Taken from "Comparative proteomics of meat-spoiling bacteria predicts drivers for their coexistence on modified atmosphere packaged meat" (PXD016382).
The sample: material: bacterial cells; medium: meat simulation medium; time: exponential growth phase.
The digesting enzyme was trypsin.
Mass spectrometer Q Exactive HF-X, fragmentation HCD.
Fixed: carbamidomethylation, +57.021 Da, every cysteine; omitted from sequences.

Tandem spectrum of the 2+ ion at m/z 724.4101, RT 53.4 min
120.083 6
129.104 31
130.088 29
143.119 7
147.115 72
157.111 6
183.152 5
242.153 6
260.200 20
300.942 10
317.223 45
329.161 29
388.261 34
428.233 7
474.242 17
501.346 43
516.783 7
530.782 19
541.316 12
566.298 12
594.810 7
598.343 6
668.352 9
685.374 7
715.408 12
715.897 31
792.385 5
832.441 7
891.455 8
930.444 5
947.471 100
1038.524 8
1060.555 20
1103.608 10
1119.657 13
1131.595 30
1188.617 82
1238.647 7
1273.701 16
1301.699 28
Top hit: RGDVLGSFDIAGIK (99%)
Mods: none | Elemental formula: C64H106N18O20 | Theoretical neutral mass: 1446.7831 Da | Precursor error: +15.6 ppm | Intensity explained: 90% | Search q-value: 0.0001 | Precursor neutral mass: 1446.806 Da
Fragment matches:
  120.08 Imm-F
  129.10 y1-H2O
  130.09 y1-NH3
  147.12 y1
  242.15 int. IAG
  260.20 y2
  317.22 y3
  329.16 b3
  388.26 y4
  428.23 b4
  474.24 b9 2+
  501.35 y5
  530.78 b10 2+
  541.32 b5
  566.30 b11 2+
  594.81 b12 2+
  598.34 b6
  685.37 b7
  715.41 precursor-H2O 2+
  715.90 precursor-NH3 2+
  832.44 b8
  930.44 b9-NH3
  947.47 b9
  1060.56 b10
  1119.66 y11
  1131.60 b11
  1188.62 b12
  1273.70 y13-H2O
  1301.70 b13
Probably co-isolated: LPSLFVETSVNDK [z=2] - y7 792.39, y8 891.46, y9 1038.52, y11 1238.65